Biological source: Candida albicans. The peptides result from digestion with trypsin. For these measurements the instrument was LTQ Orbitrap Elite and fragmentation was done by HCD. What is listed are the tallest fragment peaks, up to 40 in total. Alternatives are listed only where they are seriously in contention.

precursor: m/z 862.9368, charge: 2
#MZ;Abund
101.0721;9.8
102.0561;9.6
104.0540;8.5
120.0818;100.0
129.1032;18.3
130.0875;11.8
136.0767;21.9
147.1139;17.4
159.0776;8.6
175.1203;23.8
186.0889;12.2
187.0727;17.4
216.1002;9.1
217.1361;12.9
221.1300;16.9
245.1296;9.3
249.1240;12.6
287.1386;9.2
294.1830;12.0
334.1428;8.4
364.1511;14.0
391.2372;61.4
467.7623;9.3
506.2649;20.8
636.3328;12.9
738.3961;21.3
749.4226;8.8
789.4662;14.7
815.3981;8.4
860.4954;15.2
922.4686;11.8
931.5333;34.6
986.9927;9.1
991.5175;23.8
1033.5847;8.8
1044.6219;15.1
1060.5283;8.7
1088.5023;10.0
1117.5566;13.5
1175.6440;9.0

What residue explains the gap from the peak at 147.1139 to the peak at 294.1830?
Gap 147.0691: phenylalanine (F), residue mass 147.0684.

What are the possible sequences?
{"GEFTDMIAAGIIDPFK": 0.99}

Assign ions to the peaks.
Imm-E at 102.06, Imm-M at 104.05, Imm-F at 120.08, y1-H2O at 129.10, y1-NH3 at 130.09, y1 at 147.11, a2 at 159.08, b2 at 187.07, internal PF-CO at 217.14, internal FT-CO at 221.13, internal PF at 245.13, internal FT at 249.12, y2 at 294.18, b3 at 334.14, internal FTD at 364.15, y3 at 391.24, y4 at 506.26, y8 at 860.50, y9 at 931.53, y10 at 1044.62

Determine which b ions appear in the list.
b2 and b3.

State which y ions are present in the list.
y1, y2, y3, y4, y8, y9 and y10.

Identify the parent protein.
Heat shock protein 60, mitochondrial (HSP60, O74261), residues 503 to 518.